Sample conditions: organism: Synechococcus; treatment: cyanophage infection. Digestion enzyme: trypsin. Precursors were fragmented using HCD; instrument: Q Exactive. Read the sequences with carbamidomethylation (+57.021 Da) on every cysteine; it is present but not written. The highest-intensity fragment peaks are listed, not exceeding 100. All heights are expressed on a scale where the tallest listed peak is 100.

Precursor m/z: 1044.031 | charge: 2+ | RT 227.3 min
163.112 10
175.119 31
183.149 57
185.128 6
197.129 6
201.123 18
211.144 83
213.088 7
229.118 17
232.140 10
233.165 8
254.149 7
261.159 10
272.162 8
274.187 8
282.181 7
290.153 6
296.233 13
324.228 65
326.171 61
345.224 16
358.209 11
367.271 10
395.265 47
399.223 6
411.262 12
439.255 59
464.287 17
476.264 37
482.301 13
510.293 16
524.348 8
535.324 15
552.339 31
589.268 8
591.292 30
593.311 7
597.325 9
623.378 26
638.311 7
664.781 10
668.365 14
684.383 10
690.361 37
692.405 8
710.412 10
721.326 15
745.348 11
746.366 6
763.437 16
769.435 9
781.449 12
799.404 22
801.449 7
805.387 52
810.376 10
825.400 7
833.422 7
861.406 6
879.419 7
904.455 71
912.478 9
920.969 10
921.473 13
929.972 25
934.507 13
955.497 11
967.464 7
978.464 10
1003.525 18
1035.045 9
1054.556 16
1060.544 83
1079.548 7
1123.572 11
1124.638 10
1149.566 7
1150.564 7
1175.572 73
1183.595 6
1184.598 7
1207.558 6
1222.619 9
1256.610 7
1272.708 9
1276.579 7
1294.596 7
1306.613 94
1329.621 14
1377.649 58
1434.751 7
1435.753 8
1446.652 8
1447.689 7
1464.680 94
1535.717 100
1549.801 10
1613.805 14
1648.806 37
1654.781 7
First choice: DIPIIASAMDGVVDVDMAVR (confidence 0.99)
Modifications: none; Formula: C89H151N23O30S2; Order not shown by the fragments: D1-I2
Peak annotations: 175.119 [y1], 183.149 [IP-CO internal], 185.128 [IA internal], 201.123 [a2], 211.144 [IP internal], 229.118 [b2], 254.149 [IAS-H2O internal], 272.162 [IAS internal], 274.187 [y2], 324.228 [IPI internal], 326.171 [b3], 345.224 [y3], 395.265 [PIIA internal], 411.262 [a4], 439.255 [b4], 476.264 [y4], 482.301 [PIIAS internal], 552.339 [b5], 591.292 [y5], 623.378 [b6], 690.361 [y6], 710.412 [b7], 763.437 [b8-H2O], 781.449 [b8], 805.387 [y7], 904.455 [y8], 912.478 [b9], 920.969 [y18-H2O++], 921.473 [y18-H2O++ M+1], 929.972 [y18++], 1003.525 [y9], 1060.544 [y10], 1175.572 [y11], 1183.595 [b12], 1184.598 [b12 M+1], 1306.613 [y12], 1377.649 [y13], 1464.680 [y14], 1535.717 [y15], 1648.806 [y16]